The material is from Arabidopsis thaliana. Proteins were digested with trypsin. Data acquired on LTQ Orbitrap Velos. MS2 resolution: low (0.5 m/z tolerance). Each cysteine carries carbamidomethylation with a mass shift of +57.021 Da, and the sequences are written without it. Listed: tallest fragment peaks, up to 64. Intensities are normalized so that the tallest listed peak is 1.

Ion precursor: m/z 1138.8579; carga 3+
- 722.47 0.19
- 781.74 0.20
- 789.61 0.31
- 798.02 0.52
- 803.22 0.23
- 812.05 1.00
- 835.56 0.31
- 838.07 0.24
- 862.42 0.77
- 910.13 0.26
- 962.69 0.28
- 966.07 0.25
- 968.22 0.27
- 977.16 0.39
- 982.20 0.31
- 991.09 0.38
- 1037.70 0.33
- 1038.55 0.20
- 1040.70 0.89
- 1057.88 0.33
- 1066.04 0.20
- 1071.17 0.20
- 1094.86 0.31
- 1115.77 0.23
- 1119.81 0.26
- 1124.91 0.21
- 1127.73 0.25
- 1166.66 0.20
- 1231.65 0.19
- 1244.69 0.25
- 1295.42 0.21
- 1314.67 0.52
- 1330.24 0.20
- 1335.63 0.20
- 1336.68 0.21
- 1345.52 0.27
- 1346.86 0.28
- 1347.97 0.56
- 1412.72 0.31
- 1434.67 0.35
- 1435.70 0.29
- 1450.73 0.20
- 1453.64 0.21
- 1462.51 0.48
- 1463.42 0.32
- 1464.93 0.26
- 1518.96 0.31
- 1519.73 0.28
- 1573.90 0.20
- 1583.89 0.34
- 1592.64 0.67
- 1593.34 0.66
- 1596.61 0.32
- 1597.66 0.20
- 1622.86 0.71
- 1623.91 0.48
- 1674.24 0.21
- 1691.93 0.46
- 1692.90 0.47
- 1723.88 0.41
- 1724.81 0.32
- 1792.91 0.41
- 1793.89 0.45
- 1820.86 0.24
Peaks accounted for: 722.47 y6+; 812.05 y14++; 835.56 y7+; 862.42 y15++; 910.13 y16-H2O++; 962.69 y17++; 991.09 y18++; 1037.70 y9+; 1038.55 y9+ isotope; 1040.70 y19++; 1166.66 y10+; 1295.42 y23-H2O++; 1335.63 b12+; 1336.68 b12+ isotope; 1347.97 y24++; 1434.67 b13+; 1435.70 b13+ isotope; 1462.51 b27++; 1518.96 b28++; 1592.64 b29++; 1622.86 y14+; 1623.91 y14+ isotope; 1691.93 b16+; 1692.90 b16+ isotope; 1723.88 y15+; 1724.81 y15+ isotope; 1792.91 b17+; 1793.89 b17+ isotope
Best match: ADDSGFQSNNLWVGSLTPETT(fo)ESDLTELFGR [30%] or ADDSGFQSNNLWVGSLTPET(fo)TESDLTELFGR [10%]
Observed mass: 3413.552 Da